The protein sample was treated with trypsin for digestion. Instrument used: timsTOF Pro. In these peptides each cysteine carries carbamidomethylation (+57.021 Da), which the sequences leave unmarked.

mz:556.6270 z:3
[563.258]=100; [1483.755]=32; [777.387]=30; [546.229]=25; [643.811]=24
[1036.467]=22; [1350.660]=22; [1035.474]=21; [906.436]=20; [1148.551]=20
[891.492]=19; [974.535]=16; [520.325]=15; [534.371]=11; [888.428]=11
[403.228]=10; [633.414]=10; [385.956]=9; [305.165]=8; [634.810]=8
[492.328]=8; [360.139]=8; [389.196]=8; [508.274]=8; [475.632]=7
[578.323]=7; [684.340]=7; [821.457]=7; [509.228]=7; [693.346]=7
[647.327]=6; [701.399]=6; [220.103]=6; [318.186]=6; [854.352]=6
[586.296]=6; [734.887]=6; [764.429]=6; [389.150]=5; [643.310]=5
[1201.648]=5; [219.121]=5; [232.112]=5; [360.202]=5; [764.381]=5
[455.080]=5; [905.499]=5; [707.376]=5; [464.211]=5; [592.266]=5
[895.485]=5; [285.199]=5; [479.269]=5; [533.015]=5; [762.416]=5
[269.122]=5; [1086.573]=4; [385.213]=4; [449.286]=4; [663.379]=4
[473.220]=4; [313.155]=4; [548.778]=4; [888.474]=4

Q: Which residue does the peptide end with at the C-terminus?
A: Arginine, symbol R.

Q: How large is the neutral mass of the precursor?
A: The calculation (m/z − 1.00728) × 3 returns 1666.859 Da.

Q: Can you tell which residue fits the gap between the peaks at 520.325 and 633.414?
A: Taking the difference yields 113.089, in agreement with leucine or isoleucine (L/I), residue mass 113.084.

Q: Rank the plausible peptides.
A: AIVVHLEETICVER
Confidence in the match: 99%
Also possible: none found

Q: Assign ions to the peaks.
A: int. EET 360.139, y3-18 385.213, int. CVE 389.150, y6^2 389.196, y3 403.228, int. IVVH 449.286, int. LEET 473.220, a5 492.328, y8-18^2 509.228, b5 520.325, y4-17 546.229, y4 563.258, b6 633.414, y10-17^2 634.810, y10^2 643.310, y11-17^2 684.340, y6 777.387, y7-18 888.428, b8 891.492, y7 906.436, b9-18 974.535, y8 1035.474, y9 1148.551, y12 1483.755

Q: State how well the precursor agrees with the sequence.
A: Against the calculated m/z of 556.6310, the error is -7.2 ppm.

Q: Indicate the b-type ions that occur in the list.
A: b5, b6 and b8.

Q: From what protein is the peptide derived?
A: Vitellogenin (vtg1, Q92093, Oncorhynchus mykiss), residues 983 to 996 (not unique: other genes encoding it, 42).